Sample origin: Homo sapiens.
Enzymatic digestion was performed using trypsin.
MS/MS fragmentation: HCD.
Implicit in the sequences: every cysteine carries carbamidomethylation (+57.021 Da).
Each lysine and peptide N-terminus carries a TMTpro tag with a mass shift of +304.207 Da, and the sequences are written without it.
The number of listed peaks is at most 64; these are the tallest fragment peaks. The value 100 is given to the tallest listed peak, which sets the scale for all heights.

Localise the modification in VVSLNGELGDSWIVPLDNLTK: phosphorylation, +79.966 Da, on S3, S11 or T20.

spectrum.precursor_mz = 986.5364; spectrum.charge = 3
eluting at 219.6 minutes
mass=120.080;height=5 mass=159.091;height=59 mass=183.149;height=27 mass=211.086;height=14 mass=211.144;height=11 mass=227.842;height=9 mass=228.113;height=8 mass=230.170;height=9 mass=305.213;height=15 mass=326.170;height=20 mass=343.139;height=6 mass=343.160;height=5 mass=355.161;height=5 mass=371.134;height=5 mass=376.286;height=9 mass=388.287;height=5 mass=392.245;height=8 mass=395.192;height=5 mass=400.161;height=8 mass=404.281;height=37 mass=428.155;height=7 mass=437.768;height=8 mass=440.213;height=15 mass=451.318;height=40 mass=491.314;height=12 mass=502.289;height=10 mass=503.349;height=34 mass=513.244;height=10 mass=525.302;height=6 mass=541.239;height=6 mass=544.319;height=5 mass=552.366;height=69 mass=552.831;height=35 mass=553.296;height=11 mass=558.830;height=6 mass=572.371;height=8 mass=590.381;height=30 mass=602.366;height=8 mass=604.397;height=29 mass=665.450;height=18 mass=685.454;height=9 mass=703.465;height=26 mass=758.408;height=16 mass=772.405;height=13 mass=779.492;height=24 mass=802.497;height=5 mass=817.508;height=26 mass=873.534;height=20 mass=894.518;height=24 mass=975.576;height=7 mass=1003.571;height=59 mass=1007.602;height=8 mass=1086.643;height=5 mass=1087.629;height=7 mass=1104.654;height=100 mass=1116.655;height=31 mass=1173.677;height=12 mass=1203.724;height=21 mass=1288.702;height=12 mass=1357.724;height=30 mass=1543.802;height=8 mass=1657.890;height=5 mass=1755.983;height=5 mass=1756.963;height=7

The site turns out to be S11: VVSLNGELGDS(ph)WIVPLDNLTK. S11 accounts for b_3 at 590.381, b_7 at 1003.571 and b_8 at 1116.655, which S3 cannot do. Supporting ion data: y_2 at 552.366, y_7^2 at 552.831 and y_7 at 1104.654. Fit: S11, not T20.

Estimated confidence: very high
Ions assigned: immonium W (159.091), internal PL-CO (183.149), internal PL (211.144), tag ion (305.213), internal PLD (326.170), internal LDN (343.160), a_1 (376.286), b_1 (404.281), internal PLDN (440.213), y_1 (451.318), b_2 (503.349), y_7-NH3^2 (544.319), y_2 (552.366), y_7^2 (552.831), internal PLDNL (553.296), b_3-H2O (572.371), b_3 (590.381), y_8^2 (602.366), y_3 (665.450), b_4-H2O (685.454), b_4 (703.465), y_4 (779.492), b_5 (817.508), y_5 (894.518), a_7 (975.576), b_7 (1003.571), y_6 (1007.602), y_7-H2O (1086.643), y_7-NH3 (1087.629), y_7 (1104.654), b_8 (1116.655), b_9 (1173.677), y_8 (1203.724), b_10 (1288.702), b_11-H3PO4 (1357.724), b_12-H3PO4 (1543.802)